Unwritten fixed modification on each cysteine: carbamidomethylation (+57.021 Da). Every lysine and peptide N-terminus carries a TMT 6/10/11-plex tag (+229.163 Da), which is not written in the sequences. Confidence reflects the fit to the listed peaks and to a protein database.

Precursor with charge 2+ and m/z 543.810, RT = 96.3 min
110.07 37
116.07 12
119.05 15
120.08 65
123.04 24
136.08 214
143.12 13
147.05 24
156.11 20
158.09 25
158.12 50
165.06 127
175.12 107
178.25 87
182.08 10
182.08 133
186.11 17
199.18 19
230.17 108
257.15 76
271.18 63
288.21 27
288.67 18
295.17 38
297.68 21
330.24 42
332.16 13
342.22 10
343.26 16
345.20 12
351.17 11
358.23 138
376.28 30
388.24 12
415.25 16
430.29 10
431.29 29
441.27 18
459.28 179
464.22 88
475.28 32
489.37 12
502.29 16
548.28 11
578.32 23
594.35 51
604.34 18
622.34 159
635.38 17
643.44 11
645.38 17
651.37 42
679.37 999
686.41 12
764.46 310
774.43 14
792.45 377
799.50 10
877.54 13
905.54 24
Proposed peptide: QTYGLIY
Assignment confidence: high
Formula: C49[13C]4H80N9[15N]O14 | Calculated monoisotopic mass: 1085.5960 Da | Share of listed intensity explained: 70% | Cleavages seen: 6 of 6 | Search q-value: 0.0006 | Protein match: ABC transporter substrate-binding protein (Dhaf_1947, B8FR72) | Position in protein: 166-172 | Precursor neutral mass: 1085.605 Da | Termini: one end was not made by the enzyme | Order taken from the database: none
Labelled peaks:
mz,ion
136.08,Imm-Y
182.08,y1
230.17,cleaved tag
295.17,y2
330.24,a1
358.23,b1
431.29,a2
441.27,b2-H2O
459.28,b2
594.35,a3
604.34,b3-H2O
622.34,b3
651.37,a4
679.37,b4
764.46,a5
792.45,b5
877.54,a6
905.54,b6

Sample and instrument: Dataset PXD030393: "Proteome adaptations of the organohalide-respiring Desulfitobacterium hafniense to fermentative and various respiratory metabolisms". The biological material was derived from Desulfitobacterium hafniense DCB-2. The proteins had been digested by trypsin. Acquisition: HCD on Orbitrap Fusion Lumos.